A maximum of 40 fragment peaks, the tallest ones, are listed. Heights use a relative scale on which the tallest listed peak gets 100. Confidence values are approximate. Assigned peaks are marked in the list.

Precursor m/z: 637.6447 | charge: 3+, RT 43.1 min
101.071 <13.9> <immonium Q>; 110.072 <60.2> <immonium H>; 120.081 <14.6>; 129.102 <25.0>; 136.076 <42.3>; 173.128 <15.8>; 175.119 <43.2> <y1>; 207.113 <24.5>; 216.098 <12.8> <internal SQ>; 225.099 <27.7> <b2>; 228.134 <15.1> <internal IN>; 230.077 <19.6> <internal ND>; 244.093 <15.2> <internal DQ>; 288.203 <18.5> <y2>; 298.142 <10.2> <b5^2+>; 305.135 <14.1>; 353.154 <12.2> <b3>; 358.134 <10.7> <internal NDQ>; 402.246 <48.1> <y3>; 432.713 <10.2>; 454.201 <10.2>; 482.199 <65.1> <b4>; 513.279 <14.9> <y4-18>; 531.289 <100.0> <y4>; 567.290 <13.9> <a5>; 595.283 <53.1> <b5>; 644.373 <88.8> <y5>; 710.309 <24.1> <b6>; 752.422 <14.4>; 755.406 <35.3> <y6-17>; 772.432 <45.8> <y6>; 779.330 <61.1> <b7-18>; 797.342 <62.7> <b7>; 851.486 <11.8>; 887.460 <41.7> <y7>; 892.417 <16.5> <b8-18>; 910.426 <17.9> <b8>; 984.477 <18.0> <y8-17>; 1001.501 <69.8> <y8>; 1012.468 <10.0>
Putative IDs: {"HSQELN[Deamidated]SINDQLENLR": "99%"}
Modified residues: deamidation on N6; Molecular formula: C78H127N25O31; Theoretical neutral mass: 1909.9130 Da; Mass error: -0.4 ppm; Intensity explained: 84%; Cleavages seen: 14 of 15; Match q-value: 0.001; Neutral mass: 1909.912 Da; Order not shown by the fragments: H1-S2

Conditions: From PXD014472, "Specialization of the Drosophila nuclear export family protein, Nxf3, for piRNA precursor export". Sample origin: Drosophila melanogaster. The sample: strain: w1118; material: ovary; genotype: wild type (control); time: 3-5 days old; treatment: Nxf3 immunoprecipitation; extract: anti-Nxf3 immunoprecipitate, on-bead trypsin digest. Protein digestion was performed with trypsin. Run on Q Exactive HF, fragmented with HCD.